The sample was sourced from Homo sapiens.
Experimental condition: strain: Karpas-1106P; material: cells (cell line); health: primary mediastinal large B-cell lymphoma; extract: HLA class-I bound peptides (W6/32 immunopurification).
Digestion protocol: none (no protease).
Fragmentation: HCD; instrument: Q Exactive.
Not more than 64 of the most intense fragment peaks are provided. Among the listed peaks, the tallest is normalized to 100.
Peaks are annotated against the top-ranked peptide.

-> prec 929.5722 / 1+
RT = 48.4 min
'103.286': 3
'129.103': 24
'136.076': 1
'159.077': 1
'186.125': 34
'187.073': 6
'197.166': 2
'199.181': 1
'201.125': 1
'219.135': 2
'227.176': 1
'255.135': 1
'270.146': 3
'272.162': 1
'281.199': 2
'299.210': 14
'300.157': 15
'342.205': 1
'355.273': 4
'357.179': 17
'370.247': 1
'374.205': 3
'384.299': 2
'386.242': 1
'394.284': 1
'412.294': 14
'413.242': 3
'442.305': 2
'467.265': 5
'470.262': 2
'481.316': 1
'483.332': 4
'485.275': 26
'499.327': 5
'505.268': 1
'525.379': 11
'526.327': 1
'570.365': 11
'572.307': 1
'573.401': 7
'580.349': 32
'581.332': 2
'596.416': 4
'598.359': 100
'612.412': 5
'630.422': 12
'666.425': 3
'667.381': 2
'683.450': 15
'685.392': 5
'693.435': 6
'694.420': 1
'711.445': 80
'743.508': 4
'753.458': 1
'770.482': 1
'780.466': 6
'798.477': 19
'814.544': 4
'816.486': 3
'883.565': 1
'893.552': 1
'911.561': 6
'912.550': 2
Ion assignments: 159.077 a(2), 186.125 GK internal, 187.073 b(2), 199.181 LI-CO internal, 201.125 y(2)-H2O, 219.135 y(2), 227.176 LI internal, 272.162 a(3), 299.210 LGK internal, 300.157 b(3), 355.273 KLI internal, 357.179 b(4), 370.247 ALGK internal, 412.294 LGKL internal, 442.305 KLIS internal, 467.265 b(5)-H2O, 485.275 b(5), 570.365 a(6), 573.401 y(5), 580.349 b(6)-H2O, 581.332 b(6)-NH3, 598.359 b(6), 612.412 y(6)-H2O, 630.422 y(6), 683.450 a(7), 693.435 b(7)-H2O, 694.420 b(7)-NH3, 711.445 b(7), 743.508 y(7), 770.482 a(8), 780.466 b(8)-H2O, 798.477 b(8), 814.544 y(8), 911.561 precursor-H2O, 912.550 precursor-NH3
Match: DALGKLISI [0.99]
Mods: none; Elemental formula: C42H76N10O13; Calculated monoisotopic mass: 928.5593 Da; Share of listed intensity explained: 83%; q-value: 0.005; Organism: Homo sapiens; Measured neutral mass: 928.565 Da; Order not fixed by the main ion series: none